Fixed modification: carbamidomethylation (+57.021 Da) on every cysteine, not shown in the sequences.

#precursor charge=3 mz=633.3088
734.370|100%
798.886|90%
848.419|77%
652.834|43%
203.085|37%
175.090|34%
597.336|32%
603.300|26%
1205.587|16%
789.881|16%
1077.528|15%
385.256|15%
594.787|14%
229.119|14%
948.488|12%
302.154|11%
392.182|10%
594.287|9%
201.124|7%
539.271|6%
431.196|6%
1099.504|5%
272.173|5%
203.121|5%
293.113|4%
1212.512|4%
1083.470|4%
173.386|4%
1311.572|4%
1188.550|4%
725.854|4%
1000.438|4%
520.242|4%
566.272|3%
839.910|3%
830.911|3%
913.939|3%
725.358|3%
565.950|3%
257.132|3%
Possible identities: {"AMVEYVQQ[+0.9840]VDHPDLPR": "almost certain, 99%"}
Mods: deamidation on Q8; Calculated monoisotopic mass: 1896.9040 Da; Precursor mass error: +0.3 ppm; Explained intensity: 92%; Source protein: Succinate dehydrogenase flavoprotein subunit (sdhA, A0A0D8FVX5); Organism: Ferrimicrobium acidiphilum; Measured neutral mass: 1896.905 Da; Residues whose order the peaks leave open: V9-H11, P12-D13, P15-R16
Identified fragments:
175.090: a2
201.124: int(VE-CO)
203.085: b2
229.119: int(VE)
272.173: y2
293.113: int(EY)
302.154: b3
385.256: y3
392.182: int(VEY)
431.196: b4
520.242: int(EYVQ)
539.271: y9²⁺
565.950: y14³⁺
594.787: y10-NH3²⁺
597.336: y5
603.300: y10²⁺
652.834: y11²⁺
725.358: y12-H2O²⁺
725.854: y12-NH3²⁺
734.370: y12²⁺
789.881: y13-H2O²⁺
798.886: y13²⁺
839.910: y14-NH3²⁺
848.419: y14²⁺
913.939: y15²⁺
948.488: y8
1077.528: y9
1205.587: y10

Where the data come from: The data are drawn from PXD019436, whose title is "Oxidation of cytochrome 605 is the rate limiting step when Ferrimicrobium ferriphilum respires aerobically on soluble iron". Sample source (organism): Ferrimicrobium acidiphilum DSM 19497. The sample: run type: fraction series; strain: DSM 19497; material: cells; fraction: basic reverse phase fraction 06. The proteins underwent trypsin digestion. Instrument used: Orbitrap Fusion. Fragmentation used: HCD.